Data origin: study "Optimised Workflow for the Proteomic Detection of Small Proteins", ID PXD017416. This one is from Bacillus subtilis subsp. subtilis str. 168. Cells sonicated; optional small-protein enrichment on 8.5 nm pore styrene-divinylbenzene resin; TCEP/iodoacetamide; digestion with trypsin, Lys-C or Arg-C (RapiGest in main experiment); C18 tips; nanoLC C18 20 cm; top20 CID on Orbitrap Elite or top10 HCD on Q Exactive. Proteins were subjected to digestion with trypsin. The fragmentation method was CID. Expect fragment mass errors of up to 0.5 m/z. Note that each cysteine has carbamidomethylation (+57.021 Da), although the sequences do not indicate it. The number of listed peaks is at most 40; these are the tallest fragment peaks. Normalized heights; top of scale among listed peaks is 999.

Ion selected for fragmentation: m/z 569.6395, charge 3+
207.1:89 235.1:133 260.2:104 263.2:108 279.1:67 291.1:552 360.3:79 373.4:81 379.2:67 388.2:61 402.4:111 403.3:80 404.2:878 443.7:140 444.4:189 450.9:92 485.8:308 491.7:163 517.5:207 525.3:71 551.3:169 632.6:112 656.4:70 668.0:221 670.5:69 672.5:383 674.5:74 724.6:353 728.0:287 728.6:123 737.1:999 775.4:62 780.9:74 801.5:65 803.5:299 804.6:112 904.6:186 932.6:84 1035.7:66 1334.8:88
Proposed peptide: YAPAASLTEMVEAILK
How sure: 0.99
Modified residues: none; Mass error: +0.4 ppm; Bond coverage: 9 of 15; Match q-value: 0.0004; Cleavage: one end was not made by the enzyme
Annotation: 260.2 (y2) | 373.4 (y3) | 444.4 (y4) | 672.5 (y6) | 803.5 (y7) | 402.4 (y7^2) | 932.6 (y8) | 517.5 (y9^2) | 737.1 (y14^2) | 235.1 (b2) | 674.5 (b7) | 775.4 (b8) | 388.2 (b8^2) | 904.6 (b9) | 1035.7 (b10) | 632.6 (b12^2) | 1334.8 (b13) | 668.0 (b13^2) | 724.6 (b14^2) | 780.9 (b15^2) | 728.0 (y14-H2O^2) | 656.4 (b7-H2O) | 379.2 (b8-H2O^2) | 443.7 (b9-H2O^2) | 207.1 (a2) | 804.6 (y7 M+1)